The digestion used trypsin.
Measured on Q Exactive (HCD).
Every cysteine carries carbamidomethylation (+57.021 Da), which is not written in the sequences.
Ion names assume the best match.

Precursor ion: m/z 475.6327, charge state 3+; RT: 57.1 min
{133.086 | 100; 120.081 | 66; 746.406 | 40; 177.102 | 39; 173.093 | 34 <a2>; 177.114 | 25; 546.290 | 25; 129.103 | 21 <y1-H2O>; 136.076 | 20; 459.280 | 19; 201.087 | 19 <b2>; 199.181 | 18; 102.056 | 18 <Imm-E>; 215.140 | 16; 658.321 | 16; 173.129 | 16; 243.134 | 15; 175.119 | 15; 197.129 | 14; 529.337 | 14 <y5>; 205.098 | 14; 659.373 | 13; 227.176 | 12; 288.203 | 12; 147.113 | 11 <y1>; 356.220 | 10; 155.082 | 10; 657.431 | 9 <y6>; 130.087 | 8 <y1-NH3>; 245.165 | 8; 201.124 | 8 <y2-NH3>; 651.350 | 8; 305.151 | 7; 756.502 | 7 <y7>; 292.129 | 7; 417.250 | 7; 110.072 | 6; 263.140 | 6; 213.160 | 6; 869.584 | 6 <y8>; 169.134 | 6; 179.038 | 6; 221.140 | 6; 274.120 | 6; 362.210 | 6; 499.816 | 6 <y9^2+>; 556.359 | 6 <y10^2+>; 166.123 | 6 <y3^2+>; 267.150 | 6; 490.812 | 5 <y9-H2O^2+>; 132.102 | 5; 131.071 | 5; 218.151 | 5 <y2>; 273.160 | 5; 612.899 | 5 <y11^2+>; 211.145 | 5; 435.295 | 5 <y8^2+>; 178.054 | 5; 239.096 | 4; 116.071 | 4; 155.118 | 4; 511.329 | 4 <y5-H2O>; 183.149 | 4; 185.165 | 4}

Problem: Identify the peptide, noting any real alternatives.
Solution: AEILELVKPTLAK (confidence 99%)

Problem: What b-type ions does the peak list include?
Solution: b2.

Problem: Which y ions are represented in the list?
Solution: y1, y2, y3, y5, y6, y7, y8, y9, y10 and y11.

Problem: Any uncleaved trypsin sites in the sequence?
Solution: None.